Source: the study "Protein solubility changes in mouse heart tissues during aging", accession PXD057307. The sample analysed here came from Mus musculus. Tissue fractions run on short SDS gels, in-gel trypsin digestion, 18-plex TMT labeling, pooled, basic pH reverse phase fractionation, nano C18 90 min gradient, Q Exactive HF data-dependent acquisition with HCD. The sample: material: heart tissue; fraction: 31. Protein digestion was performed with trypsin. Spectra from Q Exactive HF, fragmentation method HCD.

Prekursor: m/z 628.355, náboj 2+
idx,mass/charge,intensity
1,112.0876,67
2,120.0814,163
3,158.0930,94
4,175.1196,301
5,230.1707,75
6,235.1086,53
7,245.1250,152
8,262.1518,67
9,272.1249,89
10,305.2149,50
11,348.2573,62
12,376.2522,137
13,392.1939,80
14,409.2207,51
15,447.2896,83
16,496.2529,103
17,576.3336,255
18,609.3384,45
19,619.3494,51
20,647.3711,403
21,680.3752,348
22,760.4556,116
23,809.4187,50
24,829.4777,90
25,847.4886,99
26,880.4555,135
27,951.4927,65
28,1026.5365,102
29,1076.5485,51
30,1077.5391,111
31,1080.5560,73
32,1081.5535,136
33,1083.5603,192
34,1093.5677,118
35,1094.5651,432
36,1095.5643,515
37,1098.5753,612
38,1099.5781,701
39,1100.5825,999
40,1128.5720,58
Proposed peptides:
1. (tmtpro)-AAEAISFSR: 0.99
Elemental formula: C49[13C]7H91N13[15N]2O17; Monoisotopic mass: 1254.6893 Da
Fragment assignments:
* 112.0876 = imm(R-NH3)
* 120.0814 = imm(F)
* 158.0930 = y1-NH3
* 175.1196 = y1
* 245.1250 = y2-NH3
* 262.1518 = y2
* 272.1249 = AEA internal
* 305.2149 = cleaved tag
* 348.2573 = a1
* 376.2522 = b1
* 392.1939 = y3-NH3
* 409.2207 = y3
* 447.2896 = b2
* 496.2529 = y4
* 576.3336 = b3
* 609.3384 = y5
* 619.3494 = p-H2O++
* 647.3711 = b4
* 680.3752 = y6
* 760.4556 = b5
* 809.4187 = y7
* 829.4777 = b6-H2O
* 847.4886 = b6
* 880.4555 = y8